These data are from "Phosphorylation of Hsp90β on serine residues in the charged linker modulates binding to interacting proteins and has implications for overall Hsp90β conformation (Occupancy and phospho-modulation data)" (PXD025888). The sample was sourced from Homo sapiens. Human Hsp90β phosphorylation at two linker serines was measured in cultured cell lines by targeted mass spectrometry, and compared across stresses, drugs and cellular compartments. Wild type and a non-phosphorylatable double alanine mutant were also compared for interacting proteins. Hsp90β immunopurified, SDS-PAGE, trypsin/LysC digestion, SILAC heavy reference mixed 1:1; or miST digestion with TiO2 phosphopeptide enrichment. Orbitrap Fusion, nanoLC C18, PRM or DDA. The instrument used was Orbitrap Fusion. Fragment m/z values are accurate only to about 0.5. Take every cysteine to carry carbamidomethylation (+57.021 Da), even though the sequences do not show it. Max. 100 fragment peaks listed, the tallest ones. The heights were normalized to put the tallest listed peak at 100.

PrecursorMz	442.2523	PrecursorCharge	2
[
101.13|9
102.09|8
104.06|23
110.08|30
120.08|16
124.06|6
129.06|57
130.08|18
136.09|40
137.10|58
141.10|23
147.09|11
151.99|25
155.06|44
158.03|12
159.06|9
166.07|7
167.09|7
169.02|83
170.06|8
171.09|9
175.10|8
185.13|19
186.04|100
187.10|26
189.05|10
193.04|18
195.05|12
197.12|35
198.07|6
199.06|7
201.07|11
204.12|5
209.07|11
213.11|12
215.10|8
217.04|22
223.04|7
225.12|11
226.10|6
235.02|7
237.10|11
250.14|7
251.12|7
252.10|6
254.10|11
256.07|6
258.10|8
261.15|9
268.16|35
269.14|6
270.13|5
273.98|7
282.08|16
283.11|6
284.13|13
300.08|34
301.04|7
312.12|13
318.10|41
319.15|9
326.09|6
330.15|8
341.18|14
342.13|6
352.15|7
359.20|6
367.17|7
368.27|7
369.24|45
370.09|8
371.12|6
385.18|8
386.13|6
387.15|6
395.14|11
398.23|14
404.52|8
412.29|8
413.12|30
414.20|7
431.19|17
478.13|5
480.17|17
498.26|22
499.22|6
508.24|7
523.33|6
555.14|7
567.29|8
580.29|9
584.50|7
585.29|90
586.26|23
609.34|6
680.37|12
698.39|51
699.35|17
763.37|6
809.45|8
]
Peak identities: y1 155.06; y2 268.16; y3 369.24; y4 498.26; y5 585.29; y6 698.39; b2 186.04; y1-H2O 137.10; y2-NH3 251.12; y3-NH3 352.15; y5-H2O 567.29; y6-H2O 680.37; y7-NH3 809.45; b2-NH3 169.02; b3-NH3 282.08; a2 158.03; y3 iso1 370.09; y4 iso1 499.22; y5 iso1 586.26; y6 iso1 699.35
Sequence: GQISETLK(+8.01) (firm, 99%)
Molecular formula: C31[13C]6H66N8[15N]2O14; Monoisotopic mass: 882.4902 Da; Protein: Hexokinase-1 (HK1, P19367); Location: 770-777; Protein's organism: Homo sapiens; Observed mass: 882.490 Da